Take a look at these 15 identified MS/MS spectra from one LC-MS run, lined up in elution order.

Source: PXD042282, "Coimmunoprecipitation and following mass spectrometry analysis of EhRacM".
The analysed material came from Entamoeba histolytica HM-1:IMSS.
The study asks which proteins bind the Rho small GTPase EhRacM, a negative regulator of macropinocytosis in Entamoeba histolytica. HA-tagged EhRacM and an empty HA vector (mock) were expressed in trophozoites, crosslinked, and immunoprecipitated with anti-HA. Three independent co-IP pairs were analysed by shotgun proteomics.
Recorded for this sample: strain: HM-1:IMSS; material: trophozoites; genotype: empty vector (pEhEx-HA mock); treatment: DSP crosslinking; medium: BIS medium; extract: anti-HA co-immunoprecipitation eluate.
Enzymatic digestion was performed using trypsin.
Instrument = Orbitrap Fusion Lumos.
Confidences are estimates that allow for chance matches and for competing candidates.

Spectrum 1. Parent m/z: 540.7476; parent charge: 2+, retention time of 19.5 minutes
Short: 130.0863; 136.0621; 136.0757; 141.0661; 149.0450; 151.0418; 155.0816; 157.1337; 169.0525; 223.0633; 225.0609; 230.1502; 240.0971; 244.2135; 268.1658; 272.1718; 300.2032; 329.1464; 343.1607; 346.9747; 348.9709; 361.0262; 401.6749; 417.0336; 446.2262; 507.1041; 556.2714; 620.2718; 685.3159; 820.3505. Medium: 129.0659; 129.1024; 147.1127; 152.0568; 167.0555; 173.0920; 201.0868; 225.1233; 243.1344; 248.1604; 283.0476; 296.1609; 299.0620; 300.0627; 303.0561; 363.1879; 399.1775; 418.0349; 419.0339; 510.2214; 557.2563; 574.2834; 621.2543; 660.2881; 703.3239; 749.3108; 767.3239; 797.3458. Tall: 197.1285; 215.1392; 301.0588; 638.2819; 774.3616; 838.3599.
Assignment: ELAEQM(ox)DTK, probability 99%
Calculated monoisotopic mass: 1079.4805 Da
Assigned peaks:
- a2, 215.1392
- y7, 838.3599
- y7-CH4SO, 774.3616
- y5, 638.2819
- y2, 248.1604
- y6, 767.3239
- internal AE, 201.0868
- y4, 510.2214
- b2, 243.1344
- y5-NH3, 621.2543
- y6-CH4SO, 703.3239
- internal AE-CO, 173.0920
- y1-H2O, 129.1024
- y3, 363.1879
- b2-H2O, 225.1233
- y6-H2O, 749.3108
- y1, 147.1127
- y5-CH4SO, 574.2834
- b3-H2O, 296.1609
- y5-H2O, 620.2718
- y4-CH4SO, 446.2262
- y1-NH3, 130.0863
- y7-H2O, 820.3505
- internal AEQ, 329.1464
- y2-H2O, 230.1502

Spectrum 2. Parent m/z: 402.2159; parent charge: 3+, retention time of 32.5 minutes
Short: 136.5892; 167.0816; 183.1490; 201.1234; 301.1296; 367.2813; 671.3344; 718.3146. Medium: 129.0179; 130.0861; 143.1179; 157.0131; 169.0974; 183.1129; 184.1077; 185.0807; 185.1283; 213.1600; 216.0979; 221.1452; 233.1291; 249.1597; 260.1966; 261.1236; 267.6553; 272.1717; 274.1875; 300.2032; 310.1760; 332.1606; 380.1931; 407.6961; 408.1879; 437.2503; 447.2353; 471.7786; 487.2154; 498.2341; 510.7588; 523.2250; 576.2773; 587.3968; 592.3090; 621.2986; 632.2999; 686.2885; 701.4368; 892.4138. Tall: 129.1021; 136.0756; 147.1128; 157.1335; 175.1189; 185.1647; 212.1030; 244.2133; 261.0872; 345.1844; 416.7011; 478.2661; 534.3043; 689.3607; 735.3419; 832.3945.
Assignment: ALKDQDPYVR, probability 99%
Calculated monoisotopic mass: 1203.6248 Da
Assigned peaks:
- imm(Y), 136.0756
- y4, 534.3043
- y1, 175.1189
- a2, 157.1335
- y3, 437.2503
- y4^2, 267.6553
- internal KDQD, 487.2154
- y2, 274.1875
- y5-NH3, 632.2999
- y6-H2O^2, 380.1931
- y7, 892.4138
- y8^2, 510.7588
- b2, 185.1283
- b6, 671.3344
Further peaks fit a co-eluting peptide: VLYPNSSHYK [z=3] - y1 147.1128, b2 213.1600, y2 310.1760, y3 447.2353, y5 621.2986, y6 735.3419, y7 832.3945

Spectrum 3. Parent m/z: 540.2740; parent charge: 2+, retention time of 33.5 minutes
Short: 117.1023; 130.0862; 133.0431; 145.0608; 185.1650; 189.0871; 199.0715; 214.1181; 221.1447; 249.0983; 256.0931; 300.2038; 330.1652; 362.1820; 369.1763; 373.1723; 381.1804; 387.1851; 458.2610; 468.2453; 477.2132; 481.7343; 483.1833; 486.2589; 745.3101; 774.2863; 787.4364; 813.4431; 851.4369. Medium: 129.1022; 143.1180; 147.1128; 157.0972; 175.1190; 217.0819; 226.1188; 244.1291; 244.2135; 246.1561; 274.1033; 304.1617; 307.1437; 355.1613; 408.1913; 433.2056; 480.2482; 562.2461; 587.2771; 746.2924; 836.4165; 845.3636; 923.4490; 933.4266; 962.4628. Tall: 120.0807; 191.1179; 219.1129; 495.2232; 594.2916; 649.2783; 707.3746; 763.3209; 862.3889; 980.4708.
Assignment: VGSELVSTC(cam)K, probability 99%
Calculated monoisotopic mass: 1078.5329 Da
Assigned peaks:
- y4, 495.2232
- y9, 980.4708
- y5, 594.2916
- y6, 707.3746
- b9, 933.4266
- b2, 157.0972
- y2, 307.1437
- a2, 129.1022
- y8, 923.4490
- y3, 408.1913
- y7, 836.4165
- y1, 147.1128
- b4-H2O, 355.1613
- b3, 244.1291
- y9-H2O, 962.4628
- internal GSE, 274.1033
- b3-H2O, 226.1188
- internal GSE-H2O, 256.0931
- internal GSEL, 387.1851
- internal SEL, 330.1652
- b5-H2O, 468.2453
- a5, 458.2610
- y1-NH3, 130.0862
- b5, 486.2589
- b4, 373.1723
- y9-H2O^2, 481.7343
- imm(C(cam)), 133.0431
- y4-H2O, 477.2132
Further peaks fit a co-eluting peptide: FAVNSEEER [z=2] - y1 175.1190, b2 219.1129, y2 304.1617, y3 433.2056, y4 562.2461, y5 649.2783, y6 763.3209, y7 862.3889

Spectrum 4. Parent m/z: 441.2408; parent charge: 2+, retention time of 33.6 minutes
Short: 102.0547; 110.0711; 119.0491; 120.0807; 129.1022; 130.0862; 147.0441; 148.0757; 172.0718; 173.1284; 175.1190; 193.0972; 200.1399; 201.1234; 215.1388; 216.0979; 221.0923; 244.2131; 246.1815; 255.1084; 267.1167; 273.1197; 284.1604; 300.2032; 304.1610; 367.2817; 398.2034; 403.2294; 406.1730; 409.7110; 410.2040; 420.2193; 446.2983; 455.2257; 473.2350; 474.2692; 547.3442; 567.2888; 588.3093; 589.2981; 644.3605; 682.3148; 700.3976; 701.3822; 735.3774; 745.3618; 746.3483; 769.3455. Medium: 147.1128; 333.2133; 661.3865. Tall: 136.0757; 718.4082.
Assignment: YGNTLSVK, probability 99%
Calculated monoisotopic mass: 880.4654 Da
Assigned peaks:
- imm(Y), 136.0757
- y7, 718.4082
- y1, 147.1128
- y6, 661.3865
- y3, 333.2133
- b2, 221.0923
- y7-NH3, 701.3822
- y1-H2O, 129.1022
- a2, 193.0972
- y1-NH3, 130.0862
- y5, 547.3442
- y4, 446.2983
- internal GNT, 273.1197
- y7-H2O, 700.3976
- y2, 246.1815
- internal NT, 216.0979
- internal LS-CO, 173.1284
- y6-NH3, 644.3605
- y4-NH3^2, 215.1388
- internal GN, 172.0718
- internal GNT-H2O, 255.1084
- internal LS, 201.1234
Further peaks fit a co-eluting peptide: M(ox)FNAVER [z=2] - y1 175.1190, y2 304.1610, y3 403.2294, y4 474.2692, y5 588.3093, y6 735.3774

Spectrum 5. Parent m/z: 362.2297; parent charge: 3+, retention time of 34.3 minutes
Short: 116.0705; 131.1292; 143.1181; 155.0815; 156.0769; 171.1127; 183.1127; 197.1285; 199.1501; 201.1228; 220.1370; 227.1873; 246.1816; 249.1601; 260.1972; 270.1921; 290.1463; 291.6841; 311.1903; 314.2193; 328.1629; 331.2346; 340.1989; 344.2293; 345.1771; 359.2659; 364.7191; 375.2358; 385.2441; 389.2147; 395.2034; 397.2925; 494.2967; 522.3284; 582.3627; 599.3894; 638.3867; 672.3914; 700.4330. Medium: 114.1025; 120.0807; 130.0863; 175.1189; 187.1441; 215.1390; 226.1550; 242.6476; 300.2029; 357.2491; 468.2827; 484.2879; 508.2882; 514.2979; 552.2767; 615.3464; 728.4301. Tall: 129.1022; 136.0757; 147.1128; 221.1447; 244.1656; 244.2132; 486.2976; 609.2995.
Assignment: IASLTLKNPK, probability 90%
Calculated monoisotopic mass: 1083.6652 Da
Assigned peaks:
- y2, 244.1656
- y1, 147.1128
- b5, 486.2976
- y1-H2O, 129.1022
- y5^2, 300.2029
- y1-NH3, 130.0863
- y2-H2O, 226.1550
- b5-H2O, 468.2827
- a4, 357.2491
- y6, 700.4330
- y5-NH3^2, 291.6841
- y5-NH3, 582.3627
- y5, 599.3894
- y3-H2O, 340.1989
- b4, 385.2441

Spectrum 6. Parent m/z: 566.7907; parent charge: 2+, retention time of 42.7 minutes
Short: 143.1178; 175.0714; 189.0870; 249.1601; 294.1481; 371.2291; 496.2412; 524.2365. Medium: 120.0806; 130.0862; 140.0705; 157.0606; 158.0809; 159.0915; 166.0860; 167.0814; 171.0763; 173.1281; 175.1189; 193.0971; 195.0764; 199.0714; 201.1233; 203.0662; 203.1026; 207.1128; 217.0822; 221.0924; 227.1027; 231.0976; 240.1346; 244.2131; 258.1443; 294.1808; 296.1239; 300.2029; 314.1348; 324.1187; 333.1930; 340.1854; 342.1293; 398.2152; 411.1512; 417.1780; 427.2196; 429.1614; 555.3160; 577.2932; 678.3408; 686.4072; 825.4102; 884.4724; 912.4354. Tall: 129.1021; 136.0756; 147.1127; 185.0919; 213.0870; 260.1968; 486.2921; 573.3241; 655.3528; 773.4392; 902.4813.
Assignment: ETESLSPELK, probability 99%
Calculated monoisotopic mass: 1131.5659 Da
Assigned peaks:
- y5, 573.3241
- y4, 486.2921
- y7, 773.4392
- b2-H2O, 213.0870
- y1, 147.1127
- internal SP, 185.0919
- y1-H2O, 129.1021
- y2, 260.1968
- y8, 902.4813
- y6, 686.4072
- a2, 203.1026
- y1-NH3, 130.0862
- internal PE, 227.1027
- internal SPE, 314.1348
- internal SL, 201.1233
- b2, 231.0976
- internal SL-CO, 173.1281
- b3-H2O, 342.1293
- internal ES-H2O, 199.0714
- b4-H2O, 429.1614
- internal PEL, 340.1854
- internal ES, 217.0822
- y8-H2O, 884.4724
- internal SP-H2O, 167.0814
- internal SPE-H2O, 296.1239
- internal LSPE, 427.2196
- y5-H2O, 555.3160
- internal ES-CO, 189.0870
- y3-H2O, 371.2291

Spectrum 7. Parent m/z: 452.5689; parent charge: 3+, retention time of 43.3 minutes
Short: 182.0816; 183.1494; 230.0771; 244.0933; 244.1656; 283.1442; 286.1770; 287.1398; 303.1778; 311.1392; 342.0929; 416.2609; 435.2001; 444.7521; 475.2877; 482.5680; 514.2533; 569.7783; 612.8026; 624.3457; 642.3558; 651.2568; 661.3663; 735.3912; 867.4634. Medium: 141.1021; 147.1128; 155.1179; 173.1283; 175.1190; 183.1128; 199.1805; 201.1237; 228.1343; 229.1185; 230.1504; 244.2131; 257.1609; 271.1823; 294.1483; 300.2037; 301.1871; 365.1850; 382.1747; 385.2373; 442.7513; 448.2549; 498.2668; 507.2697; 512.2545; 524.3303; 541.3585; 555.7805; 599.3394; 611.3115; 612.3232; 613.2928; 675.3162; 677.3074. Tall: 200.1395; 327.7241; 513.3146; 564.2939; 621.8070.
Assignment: LDNEDDLPLRR, probability 99%
Calculated monoisotopic mass: 1354.6841 Da
Assigned peaks:
- y5^2, 327.7241
- y10^2, 621.8070
- y9^2, 564.2939
- y1, 175.1190
- y6^2, 385.2373
- a2, 201.1237
- y4-NH3, 524.3303
- y9-NH3^2, 555.7805
- b2, 229.1185
- y4^2, 271.1823
- y10-NH3^2, 613.2928
- y8^2, 507.2697
- y4, 541.3585
- y7^2, 442.7513
- y8-H2O^2, 498.2668
- internal DN, 230.0771
- internal NE, 244.0933
- y10-H2O^2, 612.8026
- y7-NH3, 867.4634
Further peaks fit a co-eluting peptide: IKEEVIEPIQR [z=3] - y2 303.1778, y3 416.2609, y4 513.3146, b5 599.3394, y5 642.3558

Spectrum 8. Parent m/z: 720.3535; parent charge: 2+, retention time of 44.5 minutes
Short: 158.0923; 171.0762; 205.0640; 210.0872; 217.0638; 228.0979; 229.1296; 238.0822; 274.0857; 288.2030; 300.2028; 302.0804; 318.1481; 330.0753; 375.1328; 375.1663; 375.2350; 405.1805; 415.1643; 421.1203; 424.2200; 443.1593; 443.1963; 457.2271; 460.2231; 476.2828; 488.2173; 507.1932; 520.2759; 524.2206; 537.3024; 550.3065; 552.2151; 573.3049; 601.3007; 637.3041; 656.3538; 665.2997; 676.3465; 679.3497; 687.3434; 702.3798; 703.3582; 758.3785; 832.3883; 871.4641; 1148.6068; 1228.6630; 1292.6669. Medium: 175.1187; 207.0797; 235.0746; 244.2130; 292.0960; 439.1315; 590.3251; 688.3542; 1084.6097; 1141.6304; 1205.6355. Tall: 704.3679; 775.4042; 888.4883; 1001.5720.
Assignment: M(ox)SGM(ox)LLANNTSIR, probability 99%
Calculated monoisotopic mass: 1438.6908 Da
Assigned peaks:
- y7, 775.4042
- y8, 888.4883
- y9, 1001.5720
- y6, 704.3679
- b2, 235.0746
- y1, 175.1187
- b4, 439.1315
- b3, 292.0960
- y11-CH4SO, 1141.6304
- y5, 590.3251
- a2, 207.0797
- y10-CH4SO, 1084.6097
- y11, 1205.6355
- prec-CH4SO^2, 688.3542
- y7-NH3, 758.3785
- y3, 375.2350
- b5, 552.2151
- a5, 524.2206
- b4-CH4SO, 375.1328
- y4, 476.2828
- internal GM(ox), 205.0640
- y12-CH4SO, 1228.6630
- b5-CH4SO, 488.2173
- y10, 1148.6068
- b6-CH4SO, 601.3007
- b3-H2O, 274.0857
- b2-CH4SO, 171.0762
- y12, 1292.6669
- y8-NH3, 871.4641
- internal GM(ox)L, 318.1481
- b4-H2O, 421.1203
- y2, 288.2030
- internal SGM(ox)L, 405.1805
- y6-NH3, 687.3434
- a6, 637.3041
- b3-CH4SO, 228.0979
- b6, 665.2997
- b2-H2O, 217.0638
- y1-NH3, 158.0923

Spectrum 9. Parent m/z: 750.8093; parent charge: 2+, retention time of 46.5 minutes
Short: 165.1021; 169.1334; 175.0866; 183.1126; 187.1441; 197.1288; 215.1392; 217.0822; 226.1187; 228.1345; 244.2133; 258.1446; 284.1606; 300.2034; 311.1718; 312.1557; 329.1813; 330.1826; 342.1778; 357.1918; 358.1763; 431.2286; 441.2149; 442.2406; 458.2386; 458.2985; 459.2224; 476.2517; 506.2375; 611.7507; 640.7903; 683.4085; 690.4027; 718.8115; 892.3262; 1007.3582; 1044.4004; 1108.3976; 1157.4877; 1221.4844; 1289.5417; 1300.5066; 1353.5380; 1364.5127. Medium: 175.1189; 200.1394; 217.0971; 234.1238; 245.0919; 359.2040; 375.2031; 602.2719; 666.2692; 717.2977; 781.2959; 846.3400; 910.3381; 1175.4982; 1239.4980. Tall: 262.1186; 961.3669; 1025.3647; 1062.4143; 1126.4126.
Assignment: FNLTDEDC(cam)M(ox)PSR, probability 99%
Calculated monoisotopic mass: 1499.6021 Da
Assigned peaks:
- b2, 262.1186
- y9-CH4SO, 1062.4143
- y9, 1126.4126
- y8, 1025.3647
- y8-CH4SO, 961.3669
- y3, 359.2040
- y10-CH4SO, 1175.4982
- y10, 1239.4980
- b2-NH3, 245.0919
- y7, 910.3381
- y7-CH4SO, 846.3400
- y6, 781.2959
- y5, 666.2692
- y5-CH4SO, 602.2719
- y6-CH4SO, 717.2977
- a2, 234.1238
- b3, 375.2031
- y1, 175.1189
- internal NL-CO, 200.1394
- internal LT, 215.1392
- b4-NH3, 459.2224
- internal LT-CO, 187.1441
- y4, 506.2375
- internal NL, 228.1345
- y9-H2O, 1108.3976
- y10-H2O, 1221.4844
- internal TD, 217.0822
- b3-H2O, 357.1918
- y3-NH3, 342.1778
- internal NLT, 329.1813
- b4-H2O, 458.2386
- b4, 476.2517
- y4-CH4SO, 442.2406
- y11, 1353.5380
- y7-H2O, 892.3262
- internal NLT-H2O, 311.1718
- y8-H2O, 1007.3582
- y11-CH4SO, 1289.5417
- b3-NH3, 358.1763
- internal LT-H2O, 197.1288
- prec-CH4SO^2, 718.8115

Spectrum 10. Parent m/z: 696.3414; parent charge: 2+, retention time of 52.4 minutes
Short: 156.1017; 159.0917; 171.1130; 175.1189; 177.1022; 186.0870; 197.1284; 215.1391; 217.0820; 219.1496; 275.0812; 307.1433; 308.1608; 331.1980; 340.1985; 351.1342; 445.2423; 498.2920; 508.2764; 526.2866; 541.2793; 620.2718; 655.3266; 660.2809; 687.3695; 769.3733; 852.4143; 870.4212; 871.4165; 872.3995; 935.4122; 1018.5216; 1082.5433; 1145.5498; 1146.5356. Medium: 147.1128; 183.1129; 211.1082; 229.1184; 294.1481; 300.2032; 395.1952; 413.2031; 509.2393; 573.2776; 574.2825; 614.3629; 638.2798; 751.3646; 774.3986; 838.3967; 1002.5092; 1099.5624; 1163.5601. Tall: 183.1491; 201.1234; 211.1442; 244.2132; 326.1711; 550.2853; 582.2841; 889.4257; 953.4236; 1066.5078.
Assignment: EVPLDSLENTM(ox)K, probability 99%
Calculated monoisotopic mass: 1390.6650 Da
Assigned peaks:
- internal PL-CO, 183.1491
- a2, 201.1234
- y8, 953.4236
- y10^2, 582.2841
- y8-CH4SO, 889.4257
- b3, 326.1711
- internal PL, 211.1442
- y9, 1066.5078
- y10-CH4SO^2, 550.2853
- y10, 1163.5601
- y10-CH4SO, 1099.5624
- y7, 838.3967
- y9-CH4SO, 1002.5092
- y5, 638.2798
- b2, 229.1184
- y3, 395.1952
- y4, 509.2393
- y7-CH4SO, 774.3986
- y1, 147.1128
- y6, 751.3646
- internal PLDS, 413.2031
- y5-CH4SO, 574.2825
- y2, 294.1481
- y10-H2O^2, 573.2776
- b2-H2O, 211.1082
- y8-H2O, 935.4122
- y6-CH4SO, 687.3695
- b3-H2O, 308.1608
- internal PLDSLE, 655.3266
- y4-CH4SO, 445.2423
- y5-H2O, 620.2718
- y10-NH3, 1146.5356
- internal PLDSL, 526.2866
- internal VP, 197.1284
- y3-CH4SO, 331.1980
- y10-H2O, 1145.5498

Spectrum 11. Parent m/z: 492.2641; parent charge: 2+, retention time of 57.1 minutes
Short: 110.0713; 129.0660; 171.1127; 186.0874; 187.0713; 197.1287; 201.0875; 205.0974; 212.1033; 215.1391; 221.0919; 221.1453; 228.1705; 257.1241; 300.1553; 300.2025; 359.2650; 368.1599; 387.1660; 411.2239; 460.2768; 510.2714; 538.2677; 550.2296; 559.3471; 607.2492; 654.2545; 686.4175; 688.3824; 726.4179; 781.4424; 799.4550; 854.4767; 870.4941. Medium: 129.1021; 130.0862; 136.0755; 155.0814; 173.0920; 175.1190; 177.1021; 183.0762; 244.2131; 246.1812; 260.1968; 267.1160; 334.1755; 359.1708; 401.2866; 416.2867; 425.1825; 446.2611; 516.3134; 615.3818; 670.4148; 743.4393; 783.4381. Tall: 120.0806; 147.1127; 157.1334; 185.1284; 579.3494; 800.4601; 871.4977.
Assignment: EAGFYGIVK, probability 99%
Calculated monoisotopic mass: 982.5124 Da
Assigned peaks:
- imm(F), 120.0806
- y5, 579.3494
- y1, 147.1127
- y4, 416.2867
- a2, 173.0920
- y2, 246.1812
- y7, 783.4381
- b2-H2O, 183.0762
- y1-H2O, 129.1021
- imm(Y), 136.0755
- y1-NH3, 130.0862
- internal YGI, 334.1755
- internal GFYG, 425.1825
- b4-H2O, 387.1660
- b6-H2O, 607.2492
- b2, 201.0875
- y6, 726.4179
- b5-H2O, 550.2296
- y8, 854.4767
- y3, 359.2650
- y2-H2O, 228.1705
- internal GFY, 368.1599
Further peaks fit a co-eluting peptide: IAGGAVDLLR [z=2] - y1 175.1190, b2 185.1284, y3 401.2866, y4 516.3134, y5 615.3818, y6 686.4175, y7 743.4393, y8 800.4601, y9 871.4977

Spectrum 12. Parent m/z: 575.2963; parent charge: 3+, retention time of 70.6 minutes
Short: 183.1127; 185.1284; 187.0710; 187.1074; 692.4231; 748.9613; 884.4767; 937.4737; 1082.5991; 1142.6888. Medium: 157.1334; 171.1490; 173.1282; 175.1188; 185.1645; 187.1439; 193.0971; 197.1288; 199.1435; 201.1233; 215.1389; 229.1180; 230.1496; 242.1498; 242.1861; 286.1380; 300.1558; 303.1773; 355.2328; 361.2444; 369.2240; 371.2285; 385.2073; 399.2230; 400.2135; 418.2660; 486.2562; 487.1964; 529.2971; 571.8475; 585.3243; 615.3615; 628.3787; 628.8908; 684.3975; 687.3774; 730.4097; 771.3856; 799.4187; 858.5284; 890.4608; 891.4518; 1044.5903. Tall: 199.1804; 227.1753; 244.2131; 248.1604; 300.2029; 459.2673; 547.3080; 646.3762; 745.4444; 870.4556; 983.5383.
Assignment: ISLKDFEGM(ox)IDGVAGR, probability 90%
Calculated monoisotopic mass: 1722.8611 Da
Assigned peaks:
- y5, 459.2673
- b2, 201.1233
- y7, 687.3774
- a2, 173.1282
- y1, 175.1188
- b8, 890.4608
- y3, 303.1773
- b2-H2O, 183.1127

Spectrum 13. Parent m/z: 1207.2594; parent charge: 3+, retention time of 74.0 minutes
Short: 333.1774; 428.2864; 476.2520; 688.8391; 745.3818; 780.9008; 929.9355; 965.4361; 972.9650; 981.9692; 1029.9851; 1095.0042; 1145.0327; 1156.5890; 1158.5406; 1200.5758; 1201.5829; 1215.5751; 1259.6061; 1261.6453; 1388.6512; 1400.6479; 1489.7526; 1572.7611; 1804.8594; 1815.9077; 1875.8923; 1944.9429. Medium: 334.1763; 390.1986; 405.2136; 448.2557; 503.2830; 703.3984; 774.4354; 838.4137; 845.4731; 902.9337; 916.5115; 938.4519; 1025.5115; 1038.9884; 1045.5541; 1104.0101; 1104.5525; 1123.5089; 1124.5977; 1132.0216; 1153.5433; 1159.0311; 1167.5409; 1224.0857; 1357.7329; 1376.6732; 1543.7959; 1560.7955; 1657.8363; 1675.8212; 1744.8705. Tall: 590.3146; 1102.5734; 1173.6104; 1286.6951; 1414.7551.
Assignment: GIYAAGNQLHVHDLADEASNEGAIAGEAAALSLGGEK, probability 99%
Calculated monoisotopic mass: 3618.7550 Da
Assigned peaks:
- y13, 1173.6104
- y12, 1102.5734
- y14, 1286.6951
- y16, 1414.7551
- y6, 590.3146
- b23^2, 1167.5409
- b3, 334.1763
- y4, 390.1986
- y10, 916.5115
- y8, 774.4354
- y7, 703.3984
- y9, 845.4731
- b17^2, 902.9337
- b18^2, 938.4519
- b22^2, 1132.0216
- b23-NH3^2, 1159.0311
- y5, 503.2830
- b16^2, 838.4137
- y15, 1357.7329
- y17, 1543.7959
- b4, 405.2136
- y19, 1744.8705
- y11, 1045.5541
- b24^2, 1224.0857
- b20^2, 1038.9884
- b16, 1675.8212
- b10, 1025.5115
- b15, 1560.7955
- y18, 1657.8363
- b22-NH3^2, 1123.5089
- b13, 1376.6732
- a5, 448.2557
- b18, 1875.8923
- b17, 1804.8594
- b12, 1261.6453
- b15^2, 780.9008
- b24-NH3^2, 1215.5751
- b19^2, 981.9692
- b5, 476.2520
- b25^2, 1259.6061
- b18-NH3^2, 929.9355
- b14, 1489.7526
- b14^2, 745.3818
- prec-NH3^3, 1201.5829
- y3, 333.1774
- b23-H2O^2, 1158.5406
- b20-H2O^2, 1029.9851
- b21-NH3^2, 1095.0042
- y20, 1815.9077
- y21, 1944.9429
- b13^2, 688.8391
- y32^2, 1572.7611
- y13-NH3, 1156.5890

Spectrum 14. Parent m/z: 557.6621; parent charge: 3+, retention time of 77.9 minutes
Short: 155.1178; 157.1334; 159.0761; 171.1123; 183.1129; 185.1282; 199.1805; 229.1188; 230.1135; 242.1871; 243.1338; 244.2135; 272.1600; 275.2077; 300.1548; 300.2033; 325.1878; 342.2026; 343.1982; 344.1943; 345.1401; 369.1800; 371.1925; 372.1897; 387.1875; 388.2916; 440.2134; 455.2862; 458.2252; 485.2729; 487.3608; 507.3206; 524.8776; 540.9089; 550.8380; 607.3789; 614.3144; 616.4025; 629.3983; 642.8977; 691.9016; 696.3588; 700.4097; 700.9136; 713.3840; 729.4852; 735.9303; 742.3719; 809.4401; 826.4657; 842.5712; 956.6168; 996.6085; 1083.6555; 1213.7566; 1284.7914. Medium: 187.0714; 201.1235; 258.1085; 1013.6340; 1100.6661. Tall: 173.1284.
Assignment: TVADALSGNLLEVLKK, probability 99%
Calculated monoisotopic mass: 1669.9614 Da
Assigned peaks:
- a2, 173.1284
- y10, 1100.6661
- internal ADA, 258.1085
- b2, 201.1235
- y9, 1013.6340
- internal AD, 187.0714
- y5, 616.4025
- y6, 729.4852
- y14^2, 735.9303
- y2, 275.2077
- y10^2, 550.8380
- y3, 388.2916
- y12^2, 642.8977
- y11^2, 607.3789
- y7, 842.5712
- y11, 1213.7566
- y4, 487.3608
- internal AL-CO, 157.1334
- internal AD-CO, 159.0761
- y8, 956.6168
- b3, 272.1600
- internal LK, 242.1871
- y13^2 isotope, 700.9136
- internal ADAL, 371.1925
- internal DAL, 300.1548
- internal AL, 185.1282
- y13^2, 700.4097
- b5, 458.2252
- internal LSGN, 372.1897
- y12, 1284.7914
- y9-NH3, 996.6085
- b5-H2O, 440.2134
- b2-H2O, 183.1129
- b4, 387.1875
- y9^2, 507.3206
- internal LE, 243.1338
- internal LEV, 342.2026
- b4-H2O, 369.1800
- internal LLEV, 455.2862
- internal EV, 229.1188
- y13-NH3^2, 691.9016
- internal VA, 171.1123

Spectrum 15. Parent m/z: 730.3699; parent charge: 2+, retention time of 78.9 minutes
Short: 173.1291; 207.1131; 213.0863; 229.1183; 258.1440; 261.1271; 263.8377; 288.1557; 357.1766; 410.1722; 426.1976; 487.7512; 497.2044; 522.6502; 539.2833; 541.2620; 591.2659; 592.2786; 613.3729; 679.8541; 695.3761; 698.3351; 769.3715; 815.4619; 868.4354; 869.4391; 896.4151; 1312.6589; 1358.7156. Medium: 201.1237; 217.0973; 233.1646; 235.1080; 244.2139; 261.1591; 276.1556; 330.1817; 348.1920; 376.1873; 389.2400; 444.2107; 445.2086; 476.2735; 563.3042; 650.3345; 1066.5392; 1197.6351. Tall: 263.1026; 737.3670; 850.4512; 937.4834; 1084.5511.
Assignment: FDIFSLSSSSLEK, probability 99%
Calculated monoisotopic mass: 1458.7242 Da
Assigned peaks:
- y9, 937.4834
- y10, 1084.5511
- b2, 263.1026
- y7, 737.3670
- y8, 850.4512
- a2, 235.1080
- y6, 650.3345
- b3, 376.1873
- y4, 476.2735
- internal IF-CO, 233.1646
- a3, 348.1920
- y11, 1197.6351
- internal SL, 201.1237
- internal IF, 261.1591
- y3, 389.2400
- y2, 276.1556
- y5, 563.3042
- y10-H2O, 1066.5392
- y2-H2O, 258.1440
- b5-H2O, 592.2786
- y12, 1312.6589
- internal SL-CO, 173.1291
- internal SLS, 288.1557
Further peaks fit a co-eluting peptide: DIKPEDAVM(ox)LSDMVTTGFHGAELANIK [z=4] - b2 229.1183, b6 698.3351, b7 769.3715, y8 815.4619, b8 868.4354